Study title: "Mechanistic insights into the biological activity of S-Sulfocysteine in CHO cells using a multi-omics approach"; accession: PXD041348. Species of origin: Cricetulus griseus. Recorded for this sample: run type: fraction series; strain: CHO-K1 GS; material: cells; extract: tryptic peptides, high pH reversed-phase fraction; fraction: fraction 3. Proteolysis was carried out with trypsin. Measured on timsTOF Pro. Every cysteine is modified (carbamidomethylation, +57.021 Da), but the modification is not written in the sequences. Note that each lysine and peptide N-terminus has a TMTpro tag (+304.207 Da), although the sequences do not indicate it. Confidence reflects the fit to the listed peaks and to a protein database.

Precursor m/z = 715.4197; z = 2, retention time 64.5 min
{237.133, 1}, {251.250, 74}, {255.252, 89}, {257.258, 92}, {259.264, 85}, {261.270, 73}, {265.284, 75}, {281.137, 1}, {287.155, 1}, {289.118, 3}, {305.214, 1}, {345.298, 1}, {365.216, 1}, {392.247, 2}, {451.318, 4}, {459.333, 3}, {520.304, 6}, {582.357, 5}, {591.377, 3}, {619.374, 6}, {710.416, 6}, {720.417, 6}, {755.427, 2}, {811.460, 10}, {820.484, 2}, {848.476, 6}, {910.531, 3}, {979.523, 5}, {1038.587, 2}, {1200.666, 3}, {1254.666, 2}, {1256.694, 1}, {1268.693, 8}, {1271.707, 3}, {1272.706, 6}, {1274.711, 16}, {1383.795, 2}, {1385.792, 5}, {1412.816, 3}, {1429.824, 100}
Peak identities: y1 at 451.318, y2 at 582.357, y3 at 710.416, y4 at 811.460, y5 at 910.531, y6 at 1038.587, b1 at 392.247, b2 at 520.304, b3 at 619.374, b4 at 720.417, b5 at 848.476, b6 at 979.523, a3 at 591.377, a5 at 820.484, prec at 1429.824, cleaved tag at 305.214
Best match: SQVTQMK (90%)
Chemical formula: C49[13C]14H110N12[15N]4O18S
Calculated mass: 1428.8256 Da
Error: -0.5 ppm
Explained intensity: 23%
Cleavages seen: 6 of 6
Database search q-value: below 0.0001